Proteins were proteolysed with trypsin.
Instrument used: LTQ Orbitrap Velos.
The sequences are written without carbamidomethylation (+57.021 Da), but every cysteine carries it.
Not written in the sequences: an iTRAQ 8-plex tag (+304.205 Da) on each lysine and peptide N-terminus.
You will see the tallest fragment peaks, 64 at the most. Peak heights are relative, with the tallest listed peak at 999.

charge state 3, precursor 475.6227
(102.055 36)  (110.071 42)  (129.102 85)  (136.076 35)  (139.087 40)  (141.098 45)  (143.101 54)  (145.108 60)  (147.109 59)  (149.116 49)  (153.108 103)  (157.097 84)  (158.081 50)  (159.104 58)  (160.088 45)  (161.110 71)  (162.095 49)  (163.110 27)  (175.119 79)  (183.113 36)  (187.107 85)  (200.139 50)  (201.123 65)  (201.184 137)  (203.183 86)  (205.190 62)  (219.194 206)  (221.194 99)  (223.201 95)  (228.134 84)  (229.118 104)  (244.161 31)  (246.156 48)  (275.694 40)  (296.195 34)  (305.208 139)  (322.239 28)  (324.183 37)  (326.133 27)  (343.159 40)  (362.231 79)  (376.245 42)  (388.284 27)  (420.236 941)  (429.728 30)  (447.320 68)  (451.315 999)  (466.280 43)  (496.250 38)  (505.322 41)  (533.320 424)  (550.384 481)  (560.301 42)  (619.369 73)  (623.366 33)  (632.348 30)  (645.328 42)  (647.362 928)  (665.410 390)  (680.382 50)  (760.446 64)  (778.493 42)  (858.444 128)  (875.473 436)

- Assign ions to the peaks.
  y1 = 451.315, y2 = 550.384, y2++ = 275.694, y3 = 665.410, y4 = 778.493, b1 = 420.236, b2 = 533.320, b3 = 647.362, b4 = 760.446, b5 = 875.473, b5-NH3 = 858.444, a2 = 505.322, a3 = 619.369, internal IN-CO = 200.139, internal LD-CO = 201.123, internal IN = 228.134, internal LD = 229.118, internal NLD = 343.159, cleaved tag = 305.208

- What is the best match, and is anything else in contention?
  {"DINLDVK": "high"}

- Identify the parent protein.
  valine--tRNA ligase (PTTT1_LOCUS4099, A0A8J9T5C2), residues 174 to 180.

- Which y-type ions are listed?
  y1, y2, y3 and y4.

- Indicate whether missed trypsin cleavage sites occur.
  Zero missed sites.

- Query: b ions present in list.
  b1, b2, b3, b4 and b5.